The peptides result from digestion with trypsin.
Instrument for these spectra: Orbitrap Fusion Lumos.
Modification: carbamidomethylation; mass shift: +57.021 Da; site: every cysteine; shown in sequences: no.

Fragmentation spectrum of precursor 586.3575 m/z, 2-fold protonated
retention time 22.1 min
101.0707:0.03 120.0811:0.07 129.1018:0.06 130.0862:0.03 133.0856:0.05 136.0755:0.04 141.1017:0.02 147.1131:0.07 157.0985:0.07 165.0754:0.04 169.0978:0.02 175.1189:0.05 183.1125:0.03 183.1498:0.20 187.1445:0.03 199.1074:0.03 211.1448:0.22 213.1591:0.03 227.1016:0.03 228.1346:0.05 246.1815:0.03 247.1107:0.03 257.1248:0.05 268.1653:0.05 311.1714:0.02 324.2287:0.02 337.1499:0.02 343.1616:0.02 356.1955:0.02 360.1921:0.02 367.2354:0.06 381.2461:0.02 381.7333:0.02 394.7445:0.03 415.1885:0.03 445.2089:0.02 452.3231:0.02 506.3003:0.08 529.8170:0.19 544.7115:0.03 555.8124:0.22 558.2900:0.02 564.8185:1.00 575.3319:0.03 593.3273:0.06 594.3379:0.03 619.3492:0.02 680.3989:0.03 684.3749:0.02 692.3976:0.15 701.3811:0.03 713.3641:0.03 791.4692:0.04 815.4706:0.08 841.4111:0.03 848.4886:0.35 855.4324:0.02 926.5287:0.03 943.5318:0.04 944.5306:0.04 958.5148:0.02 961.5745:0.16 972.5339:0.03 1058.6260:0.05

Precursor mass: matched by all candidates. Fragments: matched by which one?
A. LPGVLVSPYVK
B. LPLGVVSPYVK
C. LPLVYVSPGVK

The answer is B. Matching b and y ions: 12 for A, 14 for B and 9 for C.

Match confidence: very strong
Peaks accounted for: y8 (848.4886), b2 (211.1448), a2 (183.1498), y10++ (529.8170), y9 (961.5745), y6 (692.3976), y4 (506.3003), y1 (147.1131), y1-H2O (129.1018), int. PLGV (367.2354), y5 (593.3273), y10 (1058.6260), int. PLG (268.1653), imm. Y (136.0755), y7 (791.4692), y1-NH3 (130.0862), y2 (246.1815), b9 (926.5287), b4 (381.2461), int. PYV (360.1921), b3 (324.2287)